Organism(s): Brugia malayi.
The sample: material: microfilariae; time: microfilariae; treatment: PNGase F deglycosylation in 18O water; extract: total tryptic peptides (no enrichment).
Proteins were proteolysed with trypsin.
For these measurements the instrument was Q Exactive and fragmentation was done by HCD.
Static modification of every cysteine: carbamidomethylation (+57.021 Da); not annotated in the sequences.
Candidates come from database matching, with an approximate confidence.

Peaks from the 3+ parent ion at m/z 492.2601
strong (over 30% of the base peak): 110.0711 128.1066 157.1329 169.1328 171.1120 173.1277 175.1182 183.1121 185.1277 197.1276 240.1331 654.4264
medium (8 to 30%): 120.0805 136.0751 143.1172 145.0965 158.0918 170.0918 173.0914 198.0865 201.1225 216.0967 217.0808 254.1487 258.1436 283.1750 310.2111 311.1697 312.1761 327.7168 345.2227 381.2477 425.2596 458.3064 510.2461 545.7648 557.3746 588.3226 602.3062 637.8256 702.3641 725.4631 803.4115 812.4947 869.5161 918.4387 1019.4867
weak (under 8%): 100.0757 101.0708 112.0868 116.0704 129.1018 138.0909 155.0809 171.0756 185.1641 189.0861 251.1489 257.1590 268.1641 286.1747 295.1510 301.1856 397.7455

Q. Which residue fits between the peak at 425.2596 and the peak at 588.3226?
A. It works out to 163.0630, which fits tyrosine (Y) (residue mass 163.0633).

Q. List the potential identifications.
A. VTALATDTNYLHR (secure)

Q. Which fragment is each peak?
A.
110.0711 → immonium H
112.0868 → immonium R-NH3
136.0751 → immonium Y
158.0918 → y(1)-NH3
173.1277 → a(2)
175.1182 → y(1)
183.1121 → b(2)-H2O
201.1225 → b(2)
254.1487 → b(3)-H2O
268.1641 → internal TAL-H2O
286.1747 → internal TAL
295.1510 → y(2)-NH3
312.1761 → y(2)
425.2596 → y(3)
510.2461 → y(8)++
545.7648 → y(9)++
588.3226 → y(4)
602.3062 → y(10)++
637.8256 → y(11)++
702.3641 → y(5)
803.4115 → y(6)
918.4387 → y(7)
1019.4867 → y(8)
Another precursor seems to contribute: LGSAPVIAVR (2+, m/z 491.81): b(2) 171.1120, b(3) 258.1436, y(3) 345.2227, y(4) 458.3064, y(5) 557.3746, y(6) 654.4264, y(7) 725.4631, y(8) 812.4947, y(9) 869.5161